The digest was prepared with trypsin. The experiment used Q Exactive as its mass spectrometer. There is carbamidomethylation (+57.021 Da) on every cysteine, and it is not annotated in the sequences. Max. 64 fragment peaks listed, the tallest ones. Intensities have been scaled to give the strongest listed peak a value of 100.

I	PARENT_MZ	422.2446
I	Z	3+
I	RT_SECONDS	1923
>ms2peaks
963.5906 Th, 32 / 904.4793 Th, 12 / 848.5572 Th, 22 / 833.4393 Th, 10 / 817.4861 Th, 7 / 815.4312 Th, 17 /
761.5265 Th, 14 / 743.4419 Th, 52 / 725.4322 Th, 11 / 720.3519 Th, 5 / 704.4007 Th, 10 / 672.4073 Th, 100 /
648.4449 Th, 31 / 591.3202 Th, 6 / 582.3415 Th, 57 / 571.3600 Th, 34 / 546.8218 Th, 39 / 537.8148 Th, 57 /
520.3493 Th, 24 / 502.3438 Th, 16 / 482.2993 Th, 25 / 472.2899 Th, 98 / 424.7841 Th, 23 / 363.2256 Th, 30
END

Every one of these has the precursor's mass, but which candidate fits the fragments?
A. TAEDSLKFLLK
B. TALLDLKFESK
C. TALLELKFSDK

A, TAEDSLKFLLK. The number of matched b and y ions is 9 for A, 2 for B and 2 for C.

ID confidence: 99%
What each peak is:
- y10++, 582.3415
- y9-H2O++, 537.8148
- y9++, 546.8218
- y8, 963.5906
- y5, 648.4449
- y8++, 482.2993
- y4, 520.3493
- y7++, 424.7841
- y7, 848.5572
- y6, 761.5265